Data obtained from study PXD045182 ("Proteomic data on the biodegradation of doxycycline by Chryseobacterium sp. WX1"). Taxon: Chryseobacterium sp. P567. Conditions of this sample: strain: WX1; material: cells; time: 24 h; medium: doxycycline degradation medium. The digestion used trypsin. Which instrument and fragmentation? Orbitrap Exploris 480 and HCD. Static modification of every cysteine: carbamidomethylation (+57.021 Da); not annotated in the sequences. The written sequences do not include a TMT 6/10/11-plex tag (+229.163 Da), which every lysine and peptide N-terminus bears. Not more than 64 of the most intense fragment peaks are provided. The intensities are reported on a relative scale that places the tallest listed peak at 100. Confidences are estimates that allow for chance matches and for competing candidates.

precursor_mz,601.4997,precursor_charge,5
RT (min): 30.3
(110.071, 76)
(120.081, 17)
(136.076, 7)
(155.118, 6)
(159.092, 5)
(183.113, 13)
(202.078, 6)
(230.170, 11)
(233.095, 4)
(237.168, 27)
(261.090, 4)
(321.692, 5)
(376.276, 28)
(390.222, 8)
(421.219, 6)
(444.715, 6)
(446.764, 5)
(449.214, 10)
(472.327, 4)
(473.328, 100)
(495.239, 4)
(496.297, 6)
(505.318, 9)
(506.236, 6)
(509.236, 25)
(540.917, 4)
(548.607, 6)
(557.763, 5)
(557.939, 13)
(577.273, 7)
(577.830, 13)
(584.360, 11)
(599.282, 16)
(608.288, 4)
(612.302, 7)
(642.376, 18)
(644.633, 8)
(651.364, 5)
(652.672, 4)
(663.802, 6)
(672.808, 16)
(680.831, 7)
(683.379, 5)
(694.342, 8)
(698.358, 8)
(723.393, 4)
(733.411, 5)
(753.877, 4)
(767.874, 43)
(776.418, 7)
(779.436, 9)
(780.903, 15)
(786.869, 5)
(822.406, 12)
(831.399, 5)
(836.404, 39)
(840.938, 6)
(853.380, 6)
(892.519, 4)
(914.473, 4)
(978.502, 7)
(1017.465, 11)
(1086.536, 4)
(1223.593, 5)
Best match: EGFMHGEPTEVDGAYYVLHHEK [60%] or EGFMHGEPTEVDGSFYVLHHEK [25%]
Observed mass: 3002.462 Da
Marked peaks (top candidate):
| m/z | ion |
|---|---|
| 110.071 | imm. H |
| 376.276 | y1 |
| 509.236 | b7 2+ |
| 642.376 | y3 |
| 120.081 | imm. F |
| 599.282 | b9-H2O 2+ |
| 672.808 | b10 2+ |
| 780.903 | y11 2+ |
| 577.830 | y7 2+ |
| 230.170 | intact tag |
| 1017.465 | b7 |
| 505.318 | y2 |
| 779.436 | y4 |
| 694.342 | b4 |
| 390.222 | y4 2+ |
| 136.076 | imm. Y |
| 496.297 | y6 2+ |
| 663.802 | b10-H2O 2+ |
| 444.715 | b6 2+ |
| 557.763 | b8 2+ |
| 446.764 | y5 2+ |
| 321.692 | y3 2+ |
| 831.399 | b5 |
| 892.519 | y5 |
| 723.393 | y10 2+ |
| 608.288 | b9 2+ |